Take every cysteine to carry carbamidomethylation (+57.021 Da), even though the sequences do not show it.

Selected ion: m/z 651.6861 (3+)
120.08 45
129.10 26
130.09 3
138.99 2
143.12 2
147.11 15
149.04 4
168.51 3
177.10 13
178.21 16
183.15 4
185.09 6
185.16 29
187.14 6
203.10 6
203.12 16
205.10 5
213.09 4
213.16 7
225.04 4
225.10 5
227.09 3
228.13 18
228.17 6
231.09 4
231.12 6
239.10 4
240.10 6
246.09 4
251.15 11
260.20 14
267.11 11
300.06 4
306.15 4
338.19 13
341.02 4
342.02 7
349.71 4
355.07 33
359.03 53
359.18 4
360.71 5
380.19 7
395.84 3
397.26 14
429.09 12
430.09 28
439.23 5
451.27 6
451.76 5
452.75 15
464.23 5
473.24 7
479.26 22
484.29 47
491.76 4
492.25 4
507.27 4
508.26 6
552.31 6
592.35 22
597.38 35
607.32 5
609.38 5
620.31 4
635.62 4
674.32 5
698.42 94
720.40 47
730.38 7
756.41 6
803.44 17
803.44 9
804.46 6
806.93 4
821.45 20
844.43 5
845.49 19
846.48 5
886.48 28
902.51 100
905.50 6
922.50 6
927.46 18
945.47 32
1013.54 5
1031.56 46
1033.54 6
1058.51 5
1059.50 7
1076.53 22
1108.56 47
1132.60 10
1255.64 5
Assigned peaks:
ion	m/z
y1 +K	147.11
y2 +L	260.20
y3 +H	397.26
y4 +S	484.29
y5 +L	597.38
y6 +T	698.42
y6++	349.71
y7 +F	845.49
y8 +G	902.51
y8++	451.76
y9 +E	1031.56
y10 +T	1132.60
b2 +LV	213.16
b4 +EH	479.26
b5 +L	592.35
b6 +Q	720.40
b6++	360.71
b7 +T	821.45
b8 +T	922.50
b10 +EG	1108.56
b11 +F	1255.64
y1-H2O	129.10
y1-NH3	130.09
y9-H2O	1013.54
y9-H2O++	507.27
b7-H2O	803.44
b8-H2O++	452.75
b9-H2O	1033.54
a2	185.16
a4	451.27
int GF-CO	177.10
int TT-H2O	185.09
int TT	203.10
int GF	205.10
int SH	225.10
int HL	251.15
int EH	267.11
int GFT	306.15
int LSH	338.19
int EHL	380.19
int TLSH	439.23
imm(F)	120.08
Likeliest peptide: LVEHLQTTEGFTLSHLK (firm)
Modified residues: none
Precursor error: -0.1 ppm
Intensity explained: 63%
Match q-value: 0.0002
From protein: ATP-dependent RNA helicase (LOC113496661, A0A7E5VTV9)
Position in protein: 287-303
Taxon: Trichoplusia ni
Neutral mass: 1952.036 Da

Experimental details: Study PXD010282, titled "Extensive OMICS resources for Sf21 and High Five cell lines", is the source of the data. The study covers Spodoptera frugiperda and Trichoplusia ni. The sample: strain: High Five; material: cells; extract: tryptic peptides, high pH reversed-phase prefractionated; method: MaxQuant Andromeda peak list, HCD FTMS. Digestion was done with trypsin. Note that fragments of known charge are reported as if singly charged.